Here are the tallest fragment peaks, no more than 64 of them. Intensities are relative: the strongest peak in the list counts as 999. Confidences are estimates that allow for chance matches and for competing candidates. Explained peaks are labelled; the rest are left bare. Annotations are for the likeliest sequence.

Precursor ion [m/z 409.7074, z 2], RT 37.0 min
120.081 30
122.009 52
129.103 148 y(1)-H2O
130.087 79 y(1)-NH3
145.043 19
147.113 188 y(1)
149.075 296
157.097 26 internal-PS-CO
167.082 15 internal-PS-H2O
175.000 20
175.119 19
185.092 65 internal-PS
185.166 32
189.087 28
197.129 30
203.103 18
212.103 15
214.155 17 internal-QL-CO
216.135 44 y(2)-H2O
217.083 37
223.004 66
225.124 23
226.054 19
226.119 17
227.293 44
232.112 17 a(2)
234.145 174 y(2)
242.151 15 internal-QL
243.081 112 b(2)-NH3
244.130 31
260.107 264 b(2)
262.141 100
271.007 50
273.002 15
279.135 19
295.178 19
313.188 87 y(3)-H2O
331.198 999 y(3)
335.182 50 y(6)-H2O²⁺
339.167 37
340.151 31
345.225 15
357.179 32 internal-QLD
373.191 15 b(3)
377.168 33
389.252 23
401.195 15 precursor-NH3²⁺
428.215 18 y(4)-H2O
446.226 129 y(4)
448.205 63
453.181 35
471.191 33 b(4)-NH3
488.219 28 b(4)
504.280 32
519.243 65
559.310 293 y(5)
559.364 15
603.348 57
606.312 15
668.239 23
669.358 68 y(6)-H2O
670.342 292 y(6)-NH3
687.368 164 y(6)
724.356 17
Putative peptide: MQLDPSK 99%
Molecular formula: C34H59N9O12S; Theoretical neutral mass: 817.4004 Da; Explained intensity: 70%; Bond coverage: 6 of 6; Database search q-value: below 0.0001; Residues the ladder does not order: none

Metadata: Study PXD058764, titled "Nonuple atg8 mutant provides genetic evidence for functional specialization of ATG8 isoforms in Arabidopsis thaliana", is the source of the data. The sample comes from Arabidopsis thaliana. Conditions of this sample: strain: Col-0; material: seedlings, 7-day-old; extract: streptavidin pull-down of biotinylated proteins, on-bead trypsin digest. The proteins underwent trypsin digestion. The instrument in this experiment was Orbitrap Exploris 480; ions were fragmented by HCD.